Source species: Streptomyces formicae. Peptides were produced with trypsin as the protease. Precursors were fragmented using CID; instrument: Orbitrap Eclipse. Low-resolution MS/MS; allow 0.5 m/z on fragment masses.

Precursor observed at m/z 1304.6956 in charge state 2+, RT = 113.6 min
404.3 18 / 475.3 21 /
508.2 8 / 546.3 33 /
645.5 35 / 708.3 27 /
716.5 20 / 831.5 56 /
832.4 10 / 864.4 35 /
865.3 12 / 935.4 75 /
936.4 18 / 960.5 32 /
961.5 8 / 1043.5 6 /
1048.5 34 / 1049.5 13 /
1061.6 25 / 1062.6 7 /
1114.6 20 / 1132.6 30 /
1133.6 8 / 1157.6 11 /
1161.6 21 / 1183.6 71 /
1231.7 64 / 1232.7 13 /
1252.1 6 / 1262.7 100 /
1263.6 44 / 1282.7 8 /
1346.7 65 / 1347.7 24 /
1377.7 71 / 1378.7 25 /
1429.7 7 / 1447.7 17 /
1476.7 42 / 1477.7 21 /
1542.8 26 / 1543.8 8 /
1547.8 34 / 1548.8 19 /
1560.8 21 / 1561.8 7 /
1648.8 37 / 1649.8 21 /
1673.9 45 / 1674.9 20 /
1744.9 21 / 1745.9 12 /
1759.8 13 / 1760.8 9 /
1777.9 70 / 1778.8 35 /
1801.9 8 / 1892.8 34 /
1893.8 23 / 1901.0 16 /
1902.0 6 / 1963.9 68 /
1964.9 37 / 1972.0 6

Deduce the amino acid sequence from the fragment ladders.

The 2+ precursor at m/z 1304.6956 corresponds to a neutral mass of 2607.377 Da.

With water plus a proton (19.018) as the starting point, the y ladder from the C-terminus reads:
y 508.2: +489.2 = perhaps G + K(+304.21) (order unknown)
y 708.3: +200.1 = perhaps A + E, or L/I + S, or T + V (order unknown)
y 864.4: +156.1 = perhaps R, or G + V (order unknown)
y 935.4: +71.0 = A
y 1048.5: +113.1 = L/I
y 1161.6: +113.1 = L/I
y 1262.7: +101.1 = T
y 1377.7: +115.0 = D
y 1476.7: +99.0 = V
y 1547.8: +71.1 = A
y 1648.8: +101.0 = T
y 1777.9: +129.1 = E
y 1892.8: +114.9 = D
y 1963.9: +71.1 = A
Remaining mass between the last y ion and MH+: 644.5 = unidentified residues

b series, reading in from the N-terminus, initial value a proton (1.007):
b1 404.3: +403.3 = V with the terminal +304.21
b2 475.3: +71.0 = A
b3 546.3: +71.0 = A
b4 645.5: +99.2 = V
b5 716.5: +71.0 = A
b6 831.5: +115.0 = D
b7 960.5: +129.0 = E
b8 1061.6: +101.1 = T
b9 1132.6: +71.0 = A
b10 1231.7: +99.1 = V
b11 1346.7: +115.0 = D
b12 1447.7: +101.0 = T
b13 1560.8: +113.1 = L/I
b14 1673.9: +113.1 = L/I
b15 1744.9: +71.0 = A
b16 1801.9: +57.0 = G
b17 1901.0: +99.1 = V
b18 1972.0: +71.0 = A

Given the precursor mass, the b ion at 1972.0 and the y ion at 508.2 break bonds that are 129.2 apart: E

Sequence with mass gaps: (+304.21)-VAAVADETAVDTLLAGVAE<489.2>. Read L as L or I.

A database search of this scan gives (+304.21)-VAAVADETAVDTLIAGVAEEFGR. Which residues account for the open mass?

489.2: EFGR, 489.234 by calculation
Total: 2607.372 Da calculated, 2607.377 Da from the precursor.

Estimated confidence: confident
Explained peaks: y4 (508.2), y6 (708.3), y8 (864.4), y9 (935.4), y10 (1048.5), y11 (1161.6), y12 (1262.7), y13 (1377.7), y14 (1476.7), y15 (1547.8), y16 (1648.8), y17 (1777.9), y18 (1892.8), y19 (1963.9), b1 (404.3), b2 (475.3), b3 (546.3), b4 (645.5), b5 (716.5), b6 (831.5), b7 (960.5), b8 (1061.6), b9 (1132.6), b10 (1231.7), b11 (1346.7), b12 (1447.7), b13 (1560.8), b14 (1673.9), b15 (1744.9), b16 (1801.9), b17 (1901.0), b18 (1972.0), y17-H2O (1759.8), b8-H2O (1043.5), b9-H2O (1114.6), b12-H2O (1429.7), b13-H2O (1542.8), b6 isotope (832.4), y8 isotope (865.3), y9 isotope (936.4), b7 isotope (961.5), y10 isotope (1049.5), b8 isotope (1062.6), b9 isotope (1133.6), b10 isotope (1232.7), y12 isotope (1263.6), b11 isotope (1347.7), y13 isotope (1378.7), y14 isotope (1477.7), b13-H2O isotope (1543.8), y15 isotope (1548.8), b13 isotope (1561.8), y16 isotope (1649.8), b14 isotope (1674.9), b15 isotope (1745.9), y17 isotope (1778.8), y18 isotope (1893.8), b17 isotope (1902.0), y19 isotope (1964.9)